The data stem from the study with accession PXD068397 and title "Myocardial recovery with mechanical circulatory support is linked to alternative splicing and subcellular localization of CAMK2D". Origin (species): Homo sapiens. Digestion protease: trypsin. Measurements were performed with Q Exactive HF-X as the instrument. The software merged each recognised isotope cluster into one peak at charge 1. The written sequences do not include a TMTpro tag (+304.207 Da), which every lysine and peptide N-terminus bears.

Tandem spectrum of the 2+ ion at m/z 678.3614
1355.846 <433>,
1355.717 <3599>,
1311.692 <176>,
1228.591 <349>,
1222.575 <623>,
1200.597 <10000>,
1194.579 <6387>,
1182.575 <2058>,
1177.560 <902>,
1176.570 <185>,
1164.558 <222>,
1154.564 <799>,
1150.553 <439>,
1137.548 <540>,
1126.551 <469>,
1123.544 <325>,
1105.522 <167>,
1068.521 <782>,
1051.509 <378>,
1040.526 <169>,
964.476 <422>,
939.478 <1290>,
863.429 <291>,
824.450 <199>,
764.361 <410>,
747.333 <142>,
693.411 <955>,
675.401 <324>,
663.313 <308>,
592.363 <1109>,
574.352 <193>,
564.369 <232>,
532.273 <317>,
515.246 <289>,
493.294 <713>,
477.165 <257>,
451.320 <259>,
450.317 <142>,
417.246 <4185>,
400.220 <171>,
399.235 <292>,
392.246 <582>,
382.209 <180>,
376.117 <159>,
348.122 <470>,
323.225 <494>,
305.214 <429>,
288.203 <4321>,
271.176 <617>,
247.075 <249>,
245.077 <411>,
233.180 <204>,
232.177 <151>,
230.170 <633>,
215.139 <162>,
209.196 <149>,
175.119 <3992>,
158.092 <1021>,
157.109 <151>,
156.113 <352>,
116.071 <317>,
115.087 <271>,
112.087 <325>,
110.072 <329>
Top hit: STVTMDELR (prob. 99%)
Formula: C50[13C]7H99N13[15N]2O20S | Calculated monoisotopic mass: 1354.7087 Da | Intensity explained: 51% | Bonds covered: 8 of 8 | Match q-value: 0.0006 | From protein: Alpha-actinin-2 (ACTN2, P35609) | Position in protein: 600-608 | Cleavage: one end was not made by the enzyme
Fragment annotation:
- Imm-R-NH3, 112.087
- y(1)-H2O, 157.109
- y(1)-NH3, 158.092
- y(1), 175.119
- int. DE, 245.077
- int. MD, 247.075
- y(2)-NH3, 271.176
- y(2), 288.203
- tag ion, 305.214
- int. TMD, 348.122
- int. MDE, 376.117
- b(1), 392.246
- y(3)-H2O, 399.235
- y(3)-NH3, 400.220
- y(3), 417.246
- int. TMDE, 477.165
- b(2), 493.294
- y(4)-NH3, 515.246
- y(4), 532.273
- a(3), 564.369
- b(3)-H2O, 574.352
- b(3), 592.363
- y(5), 663.313
- b(4)-H2O, 675.401
- b(4), 693.411
- y(6)-NH3, 747.333
- y(6), 764.361
- b(5), 824.450
- y(7), 863.429
- b(6), 939.478
- y(8), 964.476
- a(7), 1040.526
- b(7), 1068.521
- precursor, 1355.717